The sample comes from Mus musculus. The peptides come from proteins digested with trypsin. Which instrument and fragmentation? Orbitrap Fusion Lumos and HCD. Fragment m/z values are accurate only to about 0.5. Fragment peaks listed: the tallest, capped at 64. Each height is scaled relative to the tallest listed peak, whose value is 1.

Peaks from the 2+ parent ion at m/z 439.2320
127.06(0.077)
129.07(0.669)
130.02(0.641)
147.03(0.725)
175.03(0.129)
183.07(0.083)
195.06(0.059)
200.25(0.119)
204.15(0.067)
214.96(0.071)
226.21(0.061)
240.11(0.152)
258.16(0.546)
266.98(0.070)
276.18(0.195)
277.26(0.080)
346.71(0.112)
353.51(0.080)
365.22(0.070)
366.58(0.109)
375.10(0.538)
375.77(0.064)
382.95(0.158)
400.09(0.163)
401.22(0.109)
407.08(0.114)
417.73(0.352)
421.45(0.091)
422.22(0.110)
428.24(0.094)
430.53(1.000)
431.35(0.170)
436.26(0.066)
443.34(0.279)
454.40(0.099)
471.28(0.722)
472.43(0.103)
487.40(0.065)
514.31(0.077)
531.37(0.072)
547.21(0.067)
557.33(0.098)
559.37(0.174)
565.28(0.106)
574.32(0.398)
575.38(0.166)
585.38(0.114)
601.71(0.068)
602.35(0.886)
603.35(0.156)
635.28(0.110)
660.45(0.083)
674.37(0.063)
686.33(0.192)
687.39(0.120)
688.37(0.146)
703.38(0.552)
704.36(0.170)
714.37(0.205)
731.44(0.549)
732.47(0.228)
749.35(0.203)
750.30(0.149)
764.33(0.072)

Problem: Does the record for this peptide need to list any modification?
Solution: Yes, namely oxidation on M2.

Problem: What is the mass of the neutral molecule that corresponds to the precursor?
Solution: Computed: 876.449 Da. Method: (m/z − 1.00728) × 2.

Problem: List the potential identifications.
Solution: QM(+15.99)AVREK, probability 95%

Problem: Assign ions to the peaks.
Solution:
mz,ion
129.07,y1-18
147.03,y1
258.16,b2-18
276.18,y2 or b2
375.10,y6^2
428.24,b4-18
430.53,precursor-18^2
514.31,y4-17
531.37,y4
585.38,b5-17 or y5-17
602.35,y5
603.35,y5+i
714.37,b6-17
731.44,b6
732.47,b6+i
749.35,y6

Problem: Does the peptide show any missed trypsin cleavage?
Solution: The number of missed sites is 1: after R5.

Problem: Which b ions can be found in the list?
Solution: b6.

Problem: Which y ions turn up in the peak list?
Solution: y1, y4, y5 and y6.